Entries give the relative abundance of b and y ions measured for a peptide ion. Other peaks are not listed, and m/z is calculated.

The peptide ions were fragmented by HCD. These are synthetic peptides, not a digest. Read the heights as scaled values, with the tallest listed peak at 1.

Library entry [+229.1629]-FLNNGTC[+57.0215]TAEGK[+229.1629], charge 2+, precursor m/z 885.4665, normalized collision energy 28
376.276 : 0.25 y1
377.239 : 0.83 b1
433.297 : 1.00 y2
490.323 : 0.67 b2
562.340 : 0.30 y3
604.366 : 0.38 b3
633.377 : 0.25 y4
697.351 : 0.05 y11++
718.409 : 0.30 b4
734.425 : 0.21 y5
775.430 : 0.16 b5
894.455 : 0.29 y6
995.503 : 0.11 y7
1036.508 : 0.09 b7
1052.524 : 0.34 y8
1137.556 : 0.16 b8
1166.567 : 0.22 y9
1208.593 : 0.15 b9
1280.610 : 0.40 y10
1337.636 : 0.38 b10
1393.694 : 0.34 y11
1394.657 : 0.21 b11

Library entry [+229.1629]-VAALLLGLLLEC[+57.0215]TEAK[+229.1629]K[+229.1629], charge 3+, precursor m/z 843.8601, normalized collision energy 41
329.239 : 0.40 b1
376.276 : 0.30 y1
400.276 : 0.46 b2
402.789 : 0.05 y3++
467.310 : 0.03 y4++
471.313 : 0.84 b3
517.834 : 0.02 y5++
584.397 : 1.00 b4
597.849 : 0.06 y6++
662.371 : 0.03 y7++
697.481 : 0.87 b5
718.913 : 0.05 y8++
733.534 : 0.10 y2
775.455 : 0.04 y9++
804.571 : 0.16 y3
810.565 : 0.23 b6
860.508 : 0.02 y11++
867.586 : 0.60 b7
917.050 : 0.01 y12++
933.613 : 0.06 y4
980.671 : 0.14 b8
1034.661 : 0.07 y5
1093.755 : 0.04 b9
1194.692 : 0.10 y6
1323.734 : 0.10 y7
1436.818 : 0.08 y8
1549.902 : 0.03 y9
1720.008 : 0.02 y11

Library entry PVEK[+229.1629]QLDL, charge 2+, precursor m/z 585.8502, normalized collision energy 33
132.102 : 0.05 y1
197.128 : 0.65 b2
247.129 : 0.12 y2
326.171 : 0.34 b3
342.218 : 0.53 b4++
360.213 : 0.05 y3
406.247 : 0.98 b5++
462.789 : 0.52 b6++
520.303 : 1.00 b7++
537.324 : 0.03 y7++
683.429 : 0.31 b4
811.488 : 0.17 b5
845.529 : 0.26 y5
924.572 : 0.06 b6
974.572 : 0.69 y6
1073.640 : 0.18 y7